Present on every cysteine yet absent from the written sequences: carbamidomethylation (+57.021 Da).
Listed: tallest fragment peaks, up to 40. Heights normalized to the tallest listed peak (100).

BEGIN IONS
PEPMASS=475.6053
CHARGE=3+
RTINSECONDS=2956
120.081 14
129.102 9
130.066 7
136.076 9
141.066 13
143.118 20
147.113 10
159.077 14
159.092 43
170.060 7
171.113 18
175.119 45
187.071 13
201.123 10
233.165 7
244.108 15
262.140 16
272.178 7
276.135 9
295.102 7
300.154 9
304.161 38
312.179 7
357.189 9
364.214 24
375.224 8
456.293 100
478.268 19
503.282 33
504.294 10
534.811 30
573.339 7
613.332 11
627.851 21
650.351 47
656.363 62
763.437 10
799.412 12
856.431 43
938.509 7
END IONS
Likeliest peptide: IGWILDRDPALR (99%)
PTMs: none
Molecular formula: C65H105N19O17
Explained intensity: 52%
Bonds covered: 7 of 11
Protein: Glycerol kinase (glpK, Q0RH26)
Position in protein: 145-156
Stretches of unproven order: L5-D6, R7-D8, P9-L11
Peak assignments: {"456.293": "y4", "656.363": "y11^2+", "175.119": "y1", "159.092": "imm(W)", "534.811": "y9^2+", "364.214": "y6^2+", "627.851": "y10^2+", "143.118": "a2", "478.268": "y8^2+", "171.113": "b2", "244.108": "GW internal", "357.189": "b3", "938.509": "y8-NH3"}

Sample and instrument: The analysed material came from Frankia alni ACN14a. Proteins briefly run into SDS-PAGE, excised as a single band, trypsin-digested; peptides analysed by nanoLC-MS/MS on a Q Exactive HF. Experimental condition: strain: ACN14a. Digestion protease: trypsin.